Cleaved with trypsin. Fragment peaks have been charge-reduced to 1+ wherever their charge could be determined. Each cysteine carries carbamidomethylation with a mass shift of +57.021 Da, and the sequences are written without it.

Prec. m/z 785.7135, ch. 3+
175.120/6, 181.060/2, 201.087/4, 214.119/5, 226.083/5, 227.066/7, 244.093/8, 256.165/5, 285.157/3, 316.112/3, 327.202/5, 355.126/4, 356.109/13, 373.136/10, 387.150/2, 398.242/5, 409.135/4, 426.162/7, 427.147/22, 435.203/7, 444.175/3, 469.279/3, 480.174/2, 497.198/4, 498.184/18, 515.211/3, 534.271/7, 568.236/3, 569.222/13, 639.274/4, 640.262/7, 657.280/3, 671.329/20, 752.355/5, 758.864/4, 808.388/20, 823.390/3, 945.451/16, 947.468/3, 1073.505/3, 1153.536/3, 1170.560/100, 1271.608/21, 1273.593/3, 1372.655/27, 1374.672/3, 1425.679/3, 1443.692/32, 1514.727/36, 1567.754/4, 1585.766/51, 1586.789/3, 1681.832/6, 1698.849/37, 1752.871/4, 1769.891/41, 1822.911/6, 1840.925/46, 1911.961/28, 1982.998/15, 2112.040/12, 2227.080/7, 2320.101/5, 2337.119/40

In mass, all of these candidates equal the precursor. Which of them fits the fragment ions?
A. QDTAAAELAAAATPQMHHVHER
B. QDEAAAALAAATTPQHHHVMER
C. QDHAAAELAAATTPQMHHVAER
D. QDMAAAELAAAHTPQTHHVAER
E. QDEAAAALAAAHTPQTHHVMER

The answer is B. b and y ions matched in the spectrum: 8 for A, 25 for B, 4 for C, 4 for D and 21 for E.

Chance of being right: 0.99
Assignments:
175.120  y1
201.087  internal EA
214.119  internal AAA
226.083  b2-H2O
227.066  b2-NH3
244.093  b2
256.165  internal AAL
285.157  internal AAAA
316.112  internal DEA
327.202  internal AAAL
355.126  b3-H2O
356.109  b3-NH3
373.136  b3
387.150  internal DEAA
426.162  b4-H2O
427.147  b4-NH3
435.203  y3
444.175  b4
497.198  b5-H2O
498.184  b5-NH3
515.211  b5
534.271  y4
568.236  b6-H2O
569.222  b6-NH3
639.274  b7-H2O
640.262  b7-NH3
657.280  b7
671.329  y5
752.355  b8-H2O
808.388  y6
823.390  b9-H2O
945.451  y7
1073.505  y8
1153.536  y9-NH3
1170.560  y9
1271.608  y10
1372.655  y11
1425.679  y12-H2O
1443.692  y12
1514.727  y13
1567.754  y14-H2O
1585.766  y14
1681.832  y15-NH3
1698.849  y15
1752.871  y16-NH3
1769.891  y16
1822.911  y17-H2O
1840.925  y17
1911.961  y18
1982.998  y19
2112.040  y20
2227.080  y21